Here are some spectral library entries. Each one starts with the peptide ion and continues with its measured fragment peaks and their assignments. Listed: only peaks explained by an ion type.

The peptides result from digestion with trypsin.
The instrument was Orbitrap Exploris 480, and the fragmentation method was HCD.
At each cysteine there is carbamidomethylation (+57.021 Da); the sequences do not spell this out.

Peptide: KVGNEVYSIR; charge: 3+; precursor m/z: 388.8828
102.055	176	immonium E
136.075	663	immonium Y
158.092	80	y(1)-NH3+
175.119	409	y(1)+
228.170	89	b(2)+
288.202	64	y(2)+
301.114	57	internal-GNE
375.235	315	y(3)+
382.209	94	b(4)-NH3+
399.236	83	b(4)+
400.182	46	internal-VGNE
500.284	84	a(5)+
510.264	67	b(5)-H2O+
511.252	135	b(5)-NH3+
520.285	53	y(4)-H2O+
528.277	424	b(5)+
538.298	999	y(4)+
599.350	41	a(6)+
627.342	66	b(6)+
Confidence: very high

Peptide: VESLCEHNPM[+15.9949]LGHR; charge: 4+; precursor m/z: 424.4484
102.055	415	immonium E
110.071	721	immonium H
133.043	280	immonium C(cam)
175.119	483	y(1)+
201.123	999	a(2)+
229.118	300	b(2)+
233.132	95	y(4)-NH3++
331.690	105	y(6)-CH4SO++
363.689	351	y(6)++
369.199	476	y(3)+
427.138	102	internal-CEH
457.243	113	y(8)-CH4SO++
482.284	426	y(4)+
485.205	86	b(8)++
489.240	249	y(8)++
541.184	162	internal-CEHN
544.750	87	y(9)-H2O++
601.777	392	y(10)-CH4SO++
625.263	118	y(10)-NH3++
629.321	99	y(5)+
633.776	723	y(10)++
662.374	317	y(6)-CH4SO+
690.319	137	y(11)++
726.372	414	y(6)+
733.836	87	y(12)++
776.418	113	y(7)-CH4SO+
840.413	167	y(7)+
Confidence: very high

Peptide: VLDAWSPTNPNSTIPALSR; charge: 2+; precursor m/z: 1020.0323
159.091	92	immonium W
175.119	57	y(1)+
185.164	59	a(2)+
213.159	67	b(2)+
258.121	52	internal-AW
262.150	110	y(2)+
286.138	35	internal-SPT
300.154	52	internal-LDA
313.150	53	internal-PTN
328.187	176	b(3)+
371.230	49	a(4)+
373.149	74	internal-DAW
375.236	44	y(3)+
399.225	172	b(4)+
400.181	36	internal-SPTN
460.182	36	internal-DAWS
472.217	77	internal-WSPT
543.324	805	y(5)+
557.306	118	a(5)+
585.303	135	b(5)+
644.340	34	a(6)+
654.323	74	b(6)-H2O+
656.413	74	y(6)+
672.334	184	b(6)+
684.366	188	y(13)++
727.883	106	y(14)++
757.458	58	y(7)+
820.927	32	y(15)++
844.488	66	y(8)+
958.531	45	y(9)+
966.467	31	b(9)-H2O+
967.459	38	b(9)-NH3+
984.477	60	b(9)+
1011.019	87	precursor-H2O++
1055.583	736	y(10)+
1169.624	117	y(11)+
1270.674	62	y(12)+
1350.703	60	y(13)-NH3+
1367.727	999	y(13)+
1437.734	41	y(14)-NH3+
1454.758	550	y(14)+
1640.847	102	y(15)+
Confidence: very high